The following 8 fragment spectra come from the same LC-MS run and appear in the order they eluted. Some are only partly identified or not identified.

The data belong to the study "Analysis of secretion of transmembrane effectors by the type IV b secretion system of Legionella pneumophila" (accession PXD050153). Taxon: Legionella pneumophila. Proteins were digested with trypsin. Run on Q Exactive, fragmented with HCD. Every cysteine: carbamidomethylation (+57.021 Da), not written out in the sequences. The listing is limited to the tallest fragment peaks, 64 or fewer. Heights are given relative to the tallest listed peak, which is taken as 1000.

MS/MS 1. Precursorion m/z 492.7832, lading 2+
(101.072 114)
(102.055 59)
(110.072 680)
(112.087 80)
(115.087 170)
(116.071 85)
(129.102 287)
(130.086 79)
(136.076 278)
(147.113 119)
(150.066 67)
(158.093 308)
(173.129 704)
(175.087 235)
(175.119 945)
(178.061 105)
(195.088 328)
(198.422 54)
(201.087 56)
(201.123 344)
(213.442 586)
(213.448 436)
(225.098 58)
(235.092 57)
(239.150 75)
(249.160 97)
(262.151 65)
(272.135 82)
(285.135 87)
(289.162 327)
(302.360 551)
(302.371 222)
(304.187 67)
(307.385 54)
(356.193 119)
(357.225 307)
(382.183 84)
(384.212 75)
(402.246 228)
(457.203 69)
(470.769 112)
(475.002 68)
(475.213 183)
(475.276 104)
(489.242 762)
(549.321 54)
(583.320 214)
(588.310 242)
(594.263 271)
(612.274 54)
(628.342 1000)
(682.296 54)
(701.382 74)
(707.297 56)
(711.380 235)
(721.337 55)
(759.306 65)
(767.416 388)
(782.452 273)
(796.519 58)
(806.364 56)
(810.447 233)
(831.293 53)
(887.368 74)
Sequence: TVRPEQVR
Reliability: probable, 95%
Next best: -
PTMs: none; Monoisotopic mass: 983.5512 Da; Error: +0.6 ppm; Peptide ends: one end was not made by the enzyme
Peak assignments:
(101.072 114) = imm Q
(102.055 59) = imm E
(110.072 680) = ?
(112.087 80) = imm R-NH3
(115.087 170) = ?
(116.071 85) = ?
(129.102 287) = ?
(130.086 79) = ?
(136.076 278) = ?
(147.113 119) = ?
(150.066 67) = ?
(158.093 308) = y1-NH3
(173.129 704) = a2
(175.087 235) = ?
(175.119 945) = y1
(178.061 105) = ?
(195.088 328) = ?
(198.422 54) = ?
(201.087 56) = ?
(201.123 344) = b2
(213.442 586) = ?
(213.448 436) = ?
(225.098 58) = ?
(235.092 57) = ?
(239.150 75) = ?
(249.160 97) = ?
(262.151 65) = ?
(272.135 82) = ?
(285.135 87) = ?
(289.162 327) = ?
(302.360 551) = ?
(302.371 222) = ?
(304.187 67) = ?
(307.385 54) = ?
(356.193 119) = b6 2+
(357.225 307) = b3
(382.183 84) = ?
(384.212 75) = y6-NH3 2+
(402.246 228) = y3
(457.203 69) = ?
(470.769 112) = ?
(475.002 68) = ?
(475.213 183) = ?
(475.276 104) = ?
(489.242 762) = ?
(549.321 54) = ?
(583.320 214) = b5
(588.310 242) = ?
(594.263 271) = ?
(612.274 54) = ?
(628.342 1000) = y5
(682.296 54) = ?
(701.382 74) = ?
(707.297 56) = ?
(711.380 235) = b6
(721.337 55) = ?
(759.306 65) = ?
(767.416 388) = y6-NH3
(782.452 273) = a7
(796.519 58) = ?
(806.364 56) = ?
(810.447 233) = b7
(831.293 53) = ?
(887.368 74) = ?

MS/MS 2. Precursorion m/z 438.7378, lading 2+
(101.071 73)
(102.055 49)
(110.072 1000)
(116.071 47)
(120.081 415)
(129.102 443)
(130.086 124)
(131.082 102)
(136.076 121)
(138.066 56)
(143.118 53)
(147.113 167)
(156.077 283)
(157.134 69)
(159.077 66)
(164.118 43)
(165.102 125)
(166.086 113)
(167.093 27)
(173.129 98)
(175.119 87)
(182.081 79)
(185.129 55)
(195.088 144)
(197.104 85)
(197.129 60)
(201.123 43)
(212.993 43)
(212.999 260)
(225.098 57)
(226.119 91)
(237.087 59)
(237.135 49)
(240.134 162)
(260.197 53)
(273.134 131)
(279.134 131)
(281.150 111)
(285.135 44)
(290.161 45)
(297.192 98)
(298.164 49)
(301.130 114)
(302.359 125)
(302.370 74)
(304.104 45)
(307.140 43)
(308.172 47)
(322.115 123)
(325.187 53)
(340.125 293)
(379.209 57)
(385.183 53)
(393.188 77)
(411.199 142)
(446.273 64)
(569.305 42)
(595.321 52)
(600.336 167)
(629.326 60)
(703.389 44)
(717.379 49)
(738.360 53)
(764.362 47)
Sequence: HGIAIAGTH
Reliability: likely, 75%
Next best: -
Peak assignments:
(101.071 73) = ?
(102.055 49) = ?
(110.072 1000) = imm H
(116.071 47) = ?
(120.081 415) = ?
(129.102 443) = ?
(130.086 124) = ?
(131.082 102) = ?
(136.076 121) = ?
(138.066 56) = y1-H2O
(143.118 53) = ?
(147.113 167) = ?
(156.077 283) = y1
(157.134 69) = ?
(159.077 66) = ?
(164.118 43) = ?
(165.102 125) = ?
(166.086 113) = ?
(167.093 27) = a2
(173.129 98) = ?
(175.119 87) = ?
(182.081 79) = ?
(185.129 55) = ?
(195.088 144) = b2
(197.104 85) = ?
(197.129 60) = ?
(201.123 43) = ?
(212.993 43) = ?
(212.999 260) = ?
(225.098 57) = ?
(226.119 91) = ?
(237.087 59) = ?
(237.135 49) = ?
(240.134 162) = ?
(260.197 53) = ?
(273.134 131) = ?
(279.134 131) = ?
(281.150 111) = ?
(285.135 44) = ?
(290.161 45) = b3-H2O
(297.192 98) = ?
(298.164 49) = ?
(301.130 114) = ?
(302.359 125) = ?
(302.370 74) = ?
(304.104 45) = ?
(307.140 43) = ?
(308.172 47) = b3
(322.115 123) = ?
(325.187 53) = ?
(340.125 293) = ?
(379.209 57) = b4
(385.183 53) = y4
(393.188 77) = ?
(411.199 142) = ?
(446.273 64) = ?
(569.305 42) = y6
(595.321 52) = ?
(600.336 167) = ?
(629.326 60) = ?
(703.389 44) = b8-H2O
(717.379 49) = ?
(738.360 53) = ?
(764.362 47) = ?

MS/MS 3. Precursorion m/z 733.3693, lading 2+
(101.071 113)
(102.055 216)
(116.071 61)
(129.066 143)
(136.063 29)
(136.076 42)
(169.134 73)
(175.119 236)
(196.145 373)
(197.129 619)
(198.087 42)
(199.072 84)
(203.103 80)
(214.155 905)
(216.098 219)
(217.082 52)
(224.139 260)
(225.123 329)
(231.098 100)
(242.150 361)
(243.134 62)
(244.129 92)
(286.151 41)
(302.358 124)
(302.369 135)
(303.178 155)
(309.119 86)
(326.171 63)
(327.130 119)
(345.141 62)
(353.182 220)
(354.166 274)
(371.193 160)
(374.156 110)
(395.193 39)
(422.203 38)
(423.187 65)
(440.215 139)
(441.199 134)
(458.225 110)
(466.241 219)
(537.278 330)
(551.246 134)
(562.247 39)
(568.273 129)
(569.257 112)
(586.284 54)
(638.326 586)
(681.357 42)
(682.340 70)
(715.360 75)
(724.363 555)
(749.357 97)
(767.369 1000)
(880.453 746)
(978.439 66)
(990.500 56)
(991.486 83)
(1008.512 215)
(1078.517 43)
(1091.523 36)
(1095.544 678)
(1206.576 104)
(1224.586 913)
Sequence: QIESQIETAYQR
Reliability: confident, 99%
Next best: -
PTMs: none; Monoisotopic mass: 1464.7209 Da; Error: +2.2 ppm; Peptide ends: one end was not made by the enzyme
Peak assignments:
(101.071 113) = a1
(102.055 216) = imm E
(116.071 61) = ?
(129.066 143) = ?
(136.063 29) = ?
(136.076 42) = imm Y
(169.134 73) = ?
(175.119 236) = y1
(196.145 373) = ?
(197.129 619) = ?
(198.087 42) = internal SQ-H2O
(199.072 84) = internal ES-H2O
(203.103 80) = internal ET-CO
(214.155 905) = a2
(216.098 219) = internal SQ
(217.082 52) = internal ES
(224.139 260) = b2-H2O
(225.123 329) = b2-NH3
(231.098 100) = internal ET
(242.150 361) = b2
(243.134 62) = internal IE
(244.129 92) = ?
(286.151 41) = y2-NH3
(302.358 124) = ?
(302.369 135) = ?
(303.178 155) = y2
(309.119 86) = ?
(326.171 63) = ?
(327.130 119) = internal ESQ-H2O
(345.141 62) = internal ESQ
(353.182 220) = b3-H2O
(354.166 274) = b3-NH3
(371.193 160) = b3
(374.156 110) = ?
(395.193 39) = ?
(422.203 38) = ?
(423.187 65) = ?
(440.215 139) = b4-H2O
(441.199 134) = b4-NH3
(458.225 110) = b4
(466.241 219) = y3
(537.278 330) = y4
(551.246 134) = ?
(562.247 39) = ?
(568.273 129) = b5-H2O
(569.257 112) = b5-NH3
(586.284 54) = b5
(638.326 586) = y5
(681.357 42) = b6-H2O
(682.340 70) = b6-NH3
(715.360 75) = ?
(724.363 555) = precursor-H2O 2+
(749.357 97) = y6-H2O
(767.369 1000) = y6
(880.453 746) = y7
(978.439 66) = ?
(990.500 56) = y8-H2O
(991.486 83) = y8-NH3
(1008.512 215) = y8
(1078.517 43) = y9-NH3
(1091.523 36) = ?
(1095.544 678) = y9
(1206.576 104) = y10-H2O
(1224.586 913) = y10

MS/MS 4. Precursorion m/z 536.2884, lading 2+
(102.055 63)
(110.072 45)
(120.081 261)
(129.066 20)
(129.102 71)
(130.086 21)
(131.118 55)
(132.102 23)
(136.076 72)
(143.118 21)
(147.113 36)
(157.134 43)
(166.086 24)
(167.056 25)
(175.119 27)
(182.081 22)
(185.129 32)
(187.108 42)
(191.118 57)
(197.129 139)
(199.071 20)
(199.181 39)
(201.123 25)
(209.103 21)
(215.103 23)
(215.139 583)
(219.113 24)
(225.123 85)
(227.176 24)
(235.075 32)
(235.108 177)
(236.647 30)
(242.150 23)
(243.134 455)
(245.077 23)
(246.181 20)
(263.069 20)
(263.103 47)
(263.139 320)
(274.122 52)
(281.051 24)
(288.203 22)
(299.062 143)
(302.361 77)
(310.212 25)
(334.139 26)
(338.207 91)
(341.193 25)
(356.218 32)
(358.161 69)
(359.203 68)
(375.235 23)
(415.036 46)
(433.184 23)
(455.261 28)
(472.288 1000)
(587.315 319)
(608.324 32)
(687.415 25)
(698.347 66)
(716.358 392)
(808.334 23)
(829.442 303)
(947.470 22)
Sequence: ELLEDPSRL
Reliability: confident, 99%
Next best: -
PTMs: none; Monoisotopic mass: 1070.5608 Da; Error: +1.4 ppm; Peptide ends: one end was not made by the enzyme
Peak assignments:
(102.055 63) = a1
(110.072 45) = ?
(120.081 261) = ?
(129.066 20) = ?
(129.102 71) = ?
(130.086 21) = ?
(131.118 55) = ?
(132.102 23) = y1
(136.076 72) = ?
(143.118 21) = ?
(147.113 36) = ?
(157.134 43) = ?
(166.086 24) = ?
(167.056 25) = ?
(175.119 27) = ?
(182.081 22) = ?
(185.129 32) = ?
(187.108 42) = ?
(191.118 57) = ?
(197.129 139) = ?
(199.071 20) = ?
(199.181 39) = internal LL-CO
(201.123 25) = ?
(209.103 21) = ?
(215.103 23) = ?
(215.139 583) = a2
(219.113 24) = ?
(225.123 85) = b2-H2O
(227.176 24) = internal LL
(235.075 32) = ?
(235.108 177) = ?
(236.647 30) = y4 2+
(242.150 23) = ?
(243.134 455) = b2
(245.077 23) = internal ED
(246.181 20) = ?
(263.069 20) = ?
(263.103 47) = ?
(263.139 320) = ?
(274.122 52) = ?
(281.051 24) = ?
(288.203 22) = y2
(299.062 143) = ?
(302.361 77) = ?
(310.212 25) = ?
(334.139 26) = ?
(338.207 91) = b3-H2O
(341.193 25) = internal PSR
(356.218 32) = b3
(358.161 69) = internal LED
(359.203 68) = ?
(375.235 23) = y3
(415.036 46) = ?
(433.184 23) = ?
(455.261 28) = y4-NH3
(472.288 1000) = y4
(587.315 319) = y5
(608.324 32) = ?
(687.415 25) = ?
(698.347 66) = y6-H2O
(716.358 392) = y6
(808.334 23) = ?
(829.442 303) = y7
(947.470 22) = ?

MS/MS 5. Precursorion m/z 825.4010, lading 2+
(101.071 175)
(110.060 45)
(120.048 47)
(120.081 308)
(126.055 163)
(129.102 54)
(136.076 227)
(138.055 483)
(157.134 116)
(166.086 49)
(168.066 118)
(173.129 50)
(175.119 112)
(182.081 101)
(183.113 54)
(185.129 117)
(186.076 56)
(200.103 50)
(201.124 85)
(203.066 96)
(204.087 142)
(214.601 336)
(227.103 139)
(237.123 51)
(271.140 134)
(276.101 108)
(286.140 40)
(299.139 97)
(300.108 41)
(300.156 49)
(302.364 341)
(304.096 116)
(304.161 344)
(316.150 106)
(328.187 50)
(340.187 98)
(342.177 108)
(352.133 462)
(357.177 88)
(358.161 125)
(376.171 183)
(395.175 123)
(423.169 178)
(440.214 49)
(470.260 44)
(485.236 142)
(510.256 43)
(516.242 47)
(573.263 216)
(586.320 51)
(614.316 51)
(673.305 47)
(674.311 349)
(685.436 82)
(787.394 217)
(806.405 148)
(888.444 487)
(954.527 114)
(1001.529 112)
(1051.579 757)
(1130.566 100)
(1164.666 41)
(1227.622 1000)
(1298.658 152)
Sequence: FGM(+15.99)APEITITGPDER
Reliability: confident, 99%
Next best: -
PTMs: oxidation on M3; Monoisotopic mass: 1648.7767 Da; Error: +6.5 ppm; Peptide ends: one end was not made by the enzyme
Peak assignments:
(101.071 175) = ?
(110.060 45) = ?
(120.048 47) = ?
(120.081 308) = imm F
(126.055 163) = ?
(129.102 54) = ?
(136.076 227) = ?
(138.055 483) = ?
(157.134 116) = ?
(166.086 49) = ?
(168.066 118) = ?
(173.129 50) = ?
(175.119 112) = y1
(182.081 101) = ?
(183.113 54) = ?
(185.129 117) = ?
(186.076 56) = ?
(200.103 50) = ?
(201.124 85) = ?
(203.066 96) = ?
(204.087 142) = ?
(214.601 336) = ?
(227.103 139) = internal PE
(237.123 51) = ?
(271.140 134) = ?
(276.101 108) = internal GM(+15.99)A
(286.140 40) = ?
(299.139 97) = ?
(300.108 41) = ?
(300.156 49) = ?
(302.364 341) = ?
(304.096 116) = ?
(304.161 344) = y2
(316.150 106) = ?
(328.187 50) = ?
(340.187 98) = internal PEI
(342.177 108) = ?
(352.133 462) = b3
(357.177 88) = ?
(358.161 125) = ?
(376.171 183) = ?
(395.175 123) = a4
(423.169 178) = b4
(440.214 49) = ?
(470.260 44) = ?
(485.236 142) = ?
(510.256 43) = ?
(516.242 47) = y4
(573.263 216) = y5
(586.320 51) = ?
(614.316 51) = y11 2+
(673.305 47) = ?
(674.311 349) = y6
(685.436 82) = ?
(787.394 217) = y7
(806.405 148) = ?
(888.444 487) = y8
(954.527 114) = ?
(1001.529 112) = y9
(1051.579 757) = ?
(1130.566 100) = y10
(1164.666 41) = ?
(1227.622 1000) = y11
(1298.658 152) = y12

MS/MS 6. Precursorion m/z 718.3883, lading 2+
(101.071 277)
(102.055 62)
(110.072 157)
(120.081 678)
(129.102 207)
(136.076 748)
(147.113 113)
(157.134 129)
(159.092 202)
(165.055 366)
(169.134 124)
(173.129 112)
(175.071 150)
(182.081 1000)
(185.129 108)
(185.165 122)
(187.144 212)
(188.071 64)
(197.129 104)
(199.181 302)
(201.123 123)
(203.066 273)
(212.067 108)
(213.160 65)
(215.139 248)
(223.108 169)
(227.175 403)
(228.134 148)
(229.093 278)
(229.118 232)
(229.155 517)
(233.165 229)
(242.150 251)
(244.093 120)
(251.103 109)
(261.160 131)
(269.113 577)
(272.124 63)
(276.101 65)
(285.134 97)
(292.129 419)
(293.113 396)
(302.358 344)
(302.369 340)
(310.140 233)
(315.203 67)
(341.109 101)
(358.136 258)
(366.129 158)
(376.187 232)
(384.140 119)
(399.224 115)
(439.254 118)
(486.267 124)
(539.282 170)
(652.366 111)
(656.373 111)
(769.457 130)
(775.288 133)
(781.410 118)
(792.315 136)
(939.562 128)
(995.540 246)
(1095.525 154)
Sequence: ILTEPSASLTLQY
Reliability: likely, 80%
Next best: -
Peak assignments:
(101.071 277) = imm Q
(102.055 62) = imm E
(110.072 157) = ?
(120.081 678) = ?
(129.102 207) = ?
(136.076 748) = imm Y
(147.113 113) = ?
(157.134 129) = ?
(159.092 202) = ?
(165.055 366) = ?
(169.134 124) = ?
(173.129 112) = ?
(175.071 150) = ?
(182.081 1000) = y1
(185.129 108) = ?
(185.165 122) = ?
(187.144 212) = ?
(188.071 64) = ?
(197.129 104) = ?
(199.181 302) = a2
(201.123 123) = ?
(203.066 273) = ?
(212.067 108) = ?
(213.160 65) = ?
(215.139 248) = ?
(223.108 169) = ?
(227.175 403) = b2
(228.134 148) = ?
(229.093 278) = ?
(229.118 232) = ?
(229.155 517) = ?
(233.165 229) = ?
(242.150 251) = ?
(244.093 120) = ?
(251.103 109) = ?
(261.160 131) = ?
(269.113 577) = ?
(272.124 63) = ?
(276.101 65) = ?
(285.134 97) = ?
(292.129 419) = y2-H2O
(293.113 396) = y2-NH3
(302.358 344) = ?
(302.369 340) = ?
(310.140 233) = y2
(315.203 67) = ?
(341.109 101) = ?
(358.136 258) = ?
(366.129 158) = ?
(376.187 232) = ?
(384.140 119) = ?
(399.224 115) = ?
(439.254 118) = b4-H2O
(486.267 124) = ?
(539.282 170) = ?
(652.366 111) = ?
(656.373 111) = ?
(769.457 130) = ?
(775.288 133) = ?
(781.410 118) = b8-H2O
(792.315 136) = ?
(939.562 128) = ?
(995.540 246) = b10-H2O
(1095.525 154) = ?

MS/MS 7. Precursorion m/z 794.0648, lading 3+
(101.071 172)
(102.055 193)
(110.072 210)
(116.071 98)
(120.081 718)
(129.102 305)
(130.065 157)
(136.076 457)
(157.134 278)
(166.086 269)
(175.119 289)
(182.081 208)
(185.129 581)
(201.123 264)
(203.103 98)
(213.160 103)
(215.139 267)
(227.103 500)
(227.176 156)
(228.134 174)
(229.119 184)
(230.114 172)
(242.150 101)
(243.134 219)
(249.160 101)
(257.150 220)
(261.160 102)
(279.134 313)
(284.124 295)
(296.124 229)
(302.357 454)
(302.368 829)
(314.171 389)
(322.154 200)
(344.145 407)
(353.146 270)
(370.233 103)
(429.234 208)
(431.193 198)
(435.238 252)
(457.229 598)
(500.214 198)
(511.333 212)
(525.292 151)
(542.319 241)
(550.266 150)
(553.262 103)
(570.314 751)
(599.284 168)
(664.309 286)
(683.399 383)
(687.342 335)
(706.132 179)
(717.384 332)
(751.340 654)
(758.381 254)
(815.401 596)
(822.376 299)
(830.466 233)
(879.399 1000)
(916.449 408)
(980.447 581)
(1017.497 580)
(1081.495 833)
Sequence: IAEE(+14.02)LIFGPESVTTGASNDIM(+15.99)R
Reliability: probable, 85%
Next best: IAE(+14.02)ELIFGPESVTTGASNDIM(+15.99)R - unlikely, 5%
PTMs: methylation on E4 and oxidation on M21; Monoisotopic mass: 2379.1628 Da; Error: +4.1 ppm
Peak assignments (best match):
(101.071 172) = ?
(102.055 193) = imm E
(110.072 210) = ?
(116.071 98) = ?
(120.081 718) = imm F
(129.102 305) = ?
(130.065 157) = ?
(136.076 457) = ?
(157.134 278) = a2
(166.086 269) = ?
(175.119 289) = y1
(182.081 208) = ?
(185.129 581) = b2
(201.123 264) = internal VT
(203.103 98) = internal TT
(213.160 103) = ?
(215.139 267) = ?
(227.103 500) = internal PE
(227.176 156) = internal LI
(228.134 174) = ?
(229.119 184) = internal DI
(230.114 172) = internal TGA
(242.150 101) = ?
(243.134 219) = ?
(249.160 101) = ?
(257.150 220) = internal E(+14.02)L
(261.160 102) = internal IF
(279.134 313) = ?
(284.124 295) = internal GPE
(296.124 229) = ?
(302.357 454) = ?
(302.368 829) = ?
(314.171 389) = b3
(322.154 200) = y2
(344.145 407) = internal AEE(+14.02)
(353.146 270) = ?
(370.233 103) = internal E(+14.02)LI
(429.234 208) = a4
(431.193 198) = y8-H2O 2+
(435.238 252) = y3
(457.229 598) = b4
(500.214 198) = ?
(511.333 212) = ?
(525.292 151) = ?
(542.319 241) = a5
(550.266 150) = y4
(553.262 103) = ?
(570.314 751) = b5
(599.284 168) = ?
(664.309 286) = y5
(683.399 383) = b6
(687.342 335) = y6-CH4SO
(706.132 179) = ?
(717.384 332) = ?
(751.340 654) = y6
(758.381 254) = y7-CH4SO
(815.401 596) = y8-CH4SO
(822.376 299) = y7
(830.466 233) = b7
(879.399 1000) = y8
(916.449 408) = y9-CH4SO
(980.447 581) = y9
(1017.497 580) = y10-CH4SO
(1081.495 833) = y10

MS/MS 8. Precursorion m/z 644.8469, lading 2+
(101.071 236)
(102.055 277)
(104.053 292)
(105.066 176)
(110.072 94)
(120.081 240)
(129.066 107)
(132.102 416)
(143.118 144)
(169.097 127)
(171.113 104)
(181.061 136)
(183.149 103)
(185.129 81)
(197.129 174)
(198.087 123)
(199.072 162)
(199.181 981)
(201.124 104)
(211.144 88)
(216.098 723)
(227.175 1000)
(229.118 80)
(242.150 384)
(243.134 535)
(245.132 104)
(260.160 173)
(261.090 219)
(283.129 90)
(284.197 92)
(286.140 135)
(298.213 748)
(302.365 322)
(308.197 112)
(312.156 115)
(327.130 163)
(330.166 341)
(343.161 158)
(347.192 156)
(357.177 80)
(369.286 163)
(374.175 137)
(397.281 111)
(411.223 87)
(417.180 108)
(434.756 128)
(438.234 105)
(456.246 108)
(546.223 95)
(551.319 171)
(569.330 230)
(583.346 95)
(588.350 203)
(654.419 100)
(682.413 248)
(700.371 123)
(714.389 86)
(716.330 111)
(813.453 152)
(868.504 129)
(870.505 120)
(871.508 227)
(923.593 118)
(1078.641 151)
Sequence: LLAVGDLMESQL
Reliability: confident, 99%
Next best: -
PTMs: none; Monoisotopic mass: 1287.6744 Da; Error: +3.7 ppm; Peptide ends: one end was not made by the enzyme
Peak assignments:
(101.071 236) = imm Q
(102.055 277) = imm E
(104.053 292) = imm M
(105.066 176) = ?
(110.072 94) = ?
(120.081 240) = ?
(129.066 107) = ?
(132.102 416) = y1
(143.118 144) = internal AV-CO
(169.097 127) = ?
(171.113 104) = internal AV
(181.061 136) = ?
(183.149 103) = ?
(185.129 81) = internal LA
(197.129 174) = ?
(198.087 123) = internal SQ-H2O
(199.072 162) = ?
(199.181 981) = a2
(201.124 104) = internal DL-CO
(211.144 88) = ?
(216.098 723) = internal SQ
(227.175 1000) = b2
(229.118 80) = internal DL
(242.150 384) = y2-H2O
(243.134 535) = y2-NH3
(245.132 104) = internal LM
(260.160 173) = y2
(261.090 219) = internal ME
(283.129 90) = ?
(284.197 92) = internal LAV
(286.140 135) = internal GDL
(298.213 748) = b3
(302.365 322) = ?
(308.197 112) = ?
(312.156 115) = ?
(327.130 163) = ?
(330.166 341) = y3-NH3
(343.161 158) = internal AVGD
(347.192 156) = y3
(357.177 80) = ?
(369.286 163) = a4
(374.175 137) = internal LME
(397.281 111) = b4
(411.223 87) = ?
(417.180 108) = internal GDLM
(434.756 128) = ?
(438.234 105) = ?
(456.246 108) = ?
(546.223 95) = ?
(551.319 171) = b6-H2O
(569.330 230) = b6
(583.346 95) = ?
(588.350 203) = ?
(654.419 100) = a7
(682.413 248) = b7
(700.371 123) = ?
(714.389 86) = ?
(716.330 111) = ?
(813.453 152) = b8
(868.504 129) = ?
(870.505 120) = ?
(871.508 227) = ?
(923.593 118) = ?
(1078.641 151) = ?